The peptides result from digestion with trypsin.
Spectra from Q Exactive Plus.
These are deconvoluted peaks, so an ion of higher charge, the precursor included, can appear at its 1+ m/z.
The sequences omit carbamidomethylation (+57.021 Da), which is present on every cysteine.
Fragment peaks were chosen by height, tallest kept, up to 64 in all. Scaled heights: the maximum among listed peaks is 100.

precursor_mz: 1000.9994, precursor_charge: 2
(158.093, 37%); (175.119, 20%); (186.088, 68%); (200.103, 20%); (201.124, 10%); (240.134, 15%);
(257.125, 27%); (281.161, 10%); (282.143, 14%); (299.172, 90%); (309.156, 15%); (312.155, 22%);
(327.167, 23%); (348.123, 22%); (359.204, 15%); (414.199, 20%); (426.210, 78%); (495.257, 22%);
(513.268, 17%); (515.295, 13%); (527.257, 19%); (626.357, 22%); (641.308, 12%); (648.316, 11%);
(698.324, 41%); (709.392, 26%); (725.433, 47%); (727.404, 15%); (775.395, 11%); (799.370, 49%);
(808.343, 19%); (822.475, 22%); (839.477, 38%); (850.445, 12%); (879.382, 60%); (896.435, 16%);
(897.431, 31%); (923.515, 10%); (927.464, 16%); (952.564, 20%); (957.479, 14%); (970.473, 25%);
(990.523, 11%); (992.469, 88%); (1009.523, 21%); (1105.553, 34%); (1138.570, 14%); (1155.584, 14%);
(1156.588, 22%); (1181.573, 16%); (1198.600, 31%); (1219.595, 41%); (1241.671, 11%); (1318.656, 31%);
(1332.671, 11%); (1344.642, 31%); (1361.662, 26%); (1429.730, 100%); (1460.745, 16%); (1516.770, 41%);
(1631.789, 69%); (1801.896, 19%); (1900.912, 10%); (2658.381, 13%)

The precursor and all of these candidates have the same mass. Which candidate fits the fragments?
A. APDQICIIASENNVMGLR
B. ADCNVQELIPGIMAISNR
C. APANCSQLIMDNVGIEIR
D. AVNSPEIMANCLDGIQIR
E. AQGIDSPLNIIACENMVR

E, which is AQGIDSPLNIIACENMVR. Counting the matched b and y ions gives 2 for A, 1 for B, 2 for C, 1 for D and 15 for E.

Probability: 0.99
Peak labels: 158.093 -> y1-NH3; 175.119 -> y1; 200.103 -> b2; 257.125 -> b3; 299.172 -> int QGI; 414.199 -> int QGID; 648.316 -> y5; 808.343 -> y6; 879.382 -> y7; 992.469 -> y8; 1009.523 -> b10; 1105.553 -> y9; 1219.595 -> y10; 1332.671 -> y11; 1429.730 -> y12; 1516.770 -> y13; 1631.789 -> y14; 1801.896 -> y16